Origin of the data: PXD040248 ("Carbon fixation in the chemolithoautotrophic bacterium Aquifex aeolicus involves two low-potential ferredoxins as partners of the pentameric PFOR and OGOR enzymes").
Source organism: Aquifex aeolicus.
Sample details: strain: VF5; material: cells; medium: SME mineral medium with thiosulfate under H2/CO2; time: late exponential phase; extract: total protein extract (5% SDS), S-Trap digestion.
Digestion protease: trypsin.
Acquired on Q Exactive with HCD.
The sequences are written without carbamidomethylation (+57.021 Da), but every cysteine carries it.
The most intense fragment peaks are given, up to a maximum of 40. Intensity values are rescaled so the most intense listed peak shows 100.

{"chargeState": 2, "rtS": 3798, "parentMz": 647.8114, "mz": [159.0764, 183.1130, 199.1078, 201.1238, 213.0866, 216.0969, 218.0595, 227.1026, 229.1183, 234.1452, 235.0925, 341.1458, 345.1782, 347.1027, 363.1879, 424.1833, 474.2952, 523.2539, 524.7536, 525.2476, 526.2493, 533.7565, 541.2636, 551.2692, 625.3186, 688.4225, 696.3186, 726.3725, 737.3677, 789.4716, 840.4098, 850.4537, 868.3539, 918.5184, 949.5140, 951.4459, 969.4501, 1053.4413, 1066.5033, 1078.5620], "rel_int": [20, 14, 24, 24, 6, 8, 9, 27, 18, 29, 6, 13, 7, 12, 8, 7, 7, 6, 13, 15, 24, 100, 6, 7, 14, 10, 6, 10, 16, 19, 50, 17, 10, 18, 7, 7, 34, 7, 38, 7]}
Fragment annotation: 234.1452 y2 +SK; 363.1879 y3 +E; 526.2493 y4 +Y; 625.3186 y5 +V; 726.3725 y6 +T; 840.4098 y7 +N; 969.4501 y8 +E; 1066.5033 y9 +P; 533.7565 y9++; 229.1183 b2 +LD; 345.1782 y3-H2O; 951.4459 y8-H2O; 524.7536 y9-H2O++; 525.2476 y9-NH3++; 201.1238 a2; 199.1078 PE-CO internal; 213.0866 DP internal; 216.0969 NT internal; 227.1026 PE internal; 341.1458 PEN internal; 541.2636 PENTV internal
Suggested sequence: LDPENTVYESK 99%
Calculated mass: 1293.6089 Da | Error: -0.5 ppm | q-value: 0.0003 | Source protein: Chaperone protein DnaK (dnaK, O67118) | Protein's organism: Aquifex aeolicus | Neutral mass: 1293.608 Da